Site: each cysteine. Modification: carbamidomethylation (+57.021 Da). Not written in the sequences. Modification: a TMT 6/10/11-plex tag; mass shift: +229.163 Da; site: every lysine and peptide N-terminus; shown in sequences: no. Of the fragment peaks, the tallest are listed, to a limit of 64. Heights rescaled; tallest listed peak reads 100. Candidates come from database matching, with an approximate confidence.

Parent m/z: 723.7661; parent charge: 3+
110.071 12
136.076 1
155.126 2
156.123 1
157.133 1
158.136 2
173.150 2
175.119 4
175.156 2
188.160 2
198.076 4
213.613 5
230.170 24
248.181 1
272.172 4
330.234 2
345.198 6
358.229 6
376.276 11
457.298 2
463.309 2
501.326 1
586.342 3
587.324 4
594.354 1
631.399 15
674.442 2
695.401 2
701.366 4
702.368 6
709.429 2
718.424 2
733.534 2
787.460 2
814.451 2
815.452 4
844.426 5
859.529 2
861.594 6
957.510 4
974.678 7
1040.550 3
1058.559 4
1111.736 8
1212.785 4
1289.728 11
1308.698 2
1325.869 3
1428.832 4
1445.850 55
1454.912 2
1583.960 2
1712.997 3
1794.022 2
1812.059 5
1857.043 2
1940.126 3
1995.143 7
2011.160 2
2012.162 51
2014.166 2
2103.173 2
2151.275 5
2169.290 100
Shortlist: {"QVEEELTHLQKK": "very strong"}
Modified residues: only the fixed ones; Monoisotopic mass: 2168.2774 Da; Intensity explained: 49%; Bonds covered: 11 of 11; Source protein: Isoform 2 of Tropomyosin alpha-4 chain (TPM4, P67936-2); Species: Homo sapiens; Neutral mass: 2168.276 Da
Interpreted peaks: imm(H) (110.071), intact tag (230.170), a1 (330.234), b1 (358.229), y1 (376.276), b2 (457.298), b3 (586.342), y2 (733.534), b5 (844.426), y3 (861.594), b6 (957.510), y4 (974.678), b7-H2O (1040.550), b7 (1058.559), y5 (1111.736), y6 (1212.785), b9 (1308.698), y7 (1325.869), y8 (1454.912), y9 (1583.960), y10 (1712.997), b11 (1794.022), y11 (1812.059), precursor (2169.290)

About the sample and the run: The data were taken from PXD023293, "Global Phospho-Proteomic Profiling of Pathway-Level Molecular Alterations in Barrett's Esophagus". The sample analysed here came from Homo sapiens. Experimental condition: material: esophageal biopsy; multiplexed: Barrett's esophagus, paired adjacent normal and non-Barrett's control biopsies. For digestion, trypsin was used. Acquisition was done on Q Exactive HF-X. The software merged each recognised isotope cluster into one peak at charge 1.